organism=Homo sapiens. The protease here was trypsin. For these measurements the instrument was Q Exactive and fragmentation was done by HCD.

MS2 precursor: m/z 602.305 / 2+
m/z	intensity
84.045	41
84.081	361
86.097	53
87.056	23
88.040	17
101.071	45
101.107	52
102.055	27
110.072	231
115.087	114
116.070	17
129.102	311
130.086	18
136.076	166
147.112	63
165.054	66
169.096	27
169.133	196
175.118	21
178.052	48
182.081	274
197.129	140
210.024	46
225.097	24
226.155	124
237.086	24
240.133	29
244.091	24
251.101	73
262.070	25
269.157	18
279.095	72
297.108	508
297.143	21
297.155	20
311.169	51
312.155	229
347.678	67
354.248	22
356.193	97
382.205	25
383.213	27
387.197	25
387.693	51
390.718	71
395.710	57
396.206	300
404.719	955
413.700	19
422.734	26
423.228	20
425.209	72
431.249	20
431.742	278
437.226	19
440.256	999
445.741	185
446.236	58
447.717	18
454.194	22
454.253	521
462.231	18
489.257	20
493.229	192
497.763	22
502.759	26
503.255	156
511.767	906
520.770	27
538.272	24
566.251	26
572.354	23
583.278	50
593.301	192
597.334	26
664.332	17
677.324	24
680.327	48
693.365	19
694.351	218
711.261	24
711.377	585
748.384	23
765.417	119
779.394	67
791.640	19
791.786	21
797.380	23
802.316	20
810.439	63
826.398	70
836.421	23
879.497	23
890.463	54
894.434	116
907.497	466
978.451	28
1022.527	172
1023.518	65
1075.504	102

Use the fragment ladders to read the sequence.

Charge 2+ and m/z 602.305 put the neutral mass of the precursor at 1202.595 Da.

y ladder (C-terminus first), start = water + proton (19.018):
y1 182.081: +163.063 = Y
y2 297.108: +115.027 = D
y4 493.229: +196.121 = a gap consistent with P + V
y 978.451: +485.222 = an unassigned stretch
y 1075.504: +97.053 = P
What remains between the final y ion and the whole peptide (MH+)? 128.10 = K

b-ion series, N-terminus onward, starting at 1.007 (a proton):
b2 226.155: +225.148 = a gap consistent with K + P
b3 354.248: +128.093 = K
b5 597.334: +243.086 = a gap consistent with D + Q, or E + N, or G + W
b6 711.377: +114.043 = N
b8 907.497: +196.120 = a gap consistent with P + V
b9 1022.527: +115.030 = D
Going from the last b ion to the whole peptide (MH+ minus water): 163.07 = Y

These singly charged ions give only part of the sequence: KPK[gap 243.086]N[gap 196.120]DY.

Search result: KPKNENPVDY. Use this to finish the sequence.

- NE: calculated 243.086, observed 243.086
- PV: calculated 196.121, observed 196.120
Whole peptide: calculated 1202.593 Da, measured 1202.595.

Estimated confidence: 99%
Fragment assignments:
  84.045 imm E-H2O
  84.081 imm K-NH3
  87.056 imm N
  88.040 imm D
  101.107 a1
  102.055 imm E
  136.076 imm Y
  169.133 int. PV-CO
  182.081 y1
  197.129 int. PV
  226.155 b2
  244.091 int. NE
  279.095 y2-H2O
  297.108 y2
  311.169 int. NPV
  312.155 int. PVD
  347.678 b6-NH3²⁺
  354.248 b3
  356.193 b6²⁺
  395.710 b7-H2O²⁺
  396.206 b7-NH3²⁺
  404.719 b7²⁺
  445.741 b8-NH3²⁺
  454.253 b8²⁺
  493.229 y4
  502.759 b9-H2O²⁺
  503.255 b9-NH3²⁺
  511.767 b9²⁺
  593.301 precursor-H2O²⁺
  597.334 b5
  693.365 b6-H2O
  694.351 b6-NH3
  711.377 b6
  907.497 b8
  978.451 y8
  1022.527 b9
  1075.504 y9